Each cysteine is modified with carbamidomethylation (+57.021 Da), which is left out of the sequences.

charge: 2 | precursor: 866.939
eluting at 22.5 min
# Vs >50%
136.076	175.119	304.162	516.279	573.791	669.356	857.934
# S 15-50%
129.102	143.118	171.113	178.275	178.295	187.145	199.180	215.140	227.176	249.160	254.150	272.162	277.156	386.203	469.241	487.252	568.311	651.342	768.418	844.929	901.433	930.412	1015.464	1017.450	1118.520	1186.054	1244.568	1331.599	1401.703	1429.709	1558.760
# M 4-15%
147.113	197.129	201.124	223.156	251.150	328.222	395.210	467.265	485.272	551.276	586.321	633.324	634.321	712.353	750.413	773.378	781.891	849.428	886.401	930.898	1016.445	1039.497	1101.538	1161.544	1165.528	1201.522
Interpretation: GLTLSDDLERTVEER
Reliability: 99%
Explained intensity: 46%
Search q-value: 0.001
Source protein: Eukaryotic translation initiation factor 5 (Eif5, P59325)
Measured neutral mass: 1731.863 Da
Peaks accounted for: 143.118 = a2, 171.113 = b2, 175.119 = y1, 187.145 = int LT-CO, 197.129 = int LT-H2O, 201.124 = int LS, 215.140 = int LT, 254.150 = b3-H2O, 272.162 = b3, 304.162 = y2, 328.222 = int LTL, 516.279 = y8^2+, 573.791 = y9^2+, 633.324 = y5, 773.378 = y13-NH3^2+, 781.891 = y13^2+, 857.934 = p-H2O^2+, 901.433 = y7-NH3, 1244.568 = y10-NH3, 1331.599 = y11-NH3, 1429.709 = b13, 1558.760 = b14

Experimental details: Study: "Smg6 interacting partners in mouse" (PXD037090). The origin of the sample is Mus musculus. The sample: material: chromatoid body from testis; genotype: Smg6 germ-cell conditional knockout (Ngn3-Cre); extract: DDX4 immunoprecipitation (chromatoid body isolation). Enzymatic digestion was performed using trypsin. The instrument was LTQ Orbitrap Elite, and the fragmentation method was HCD.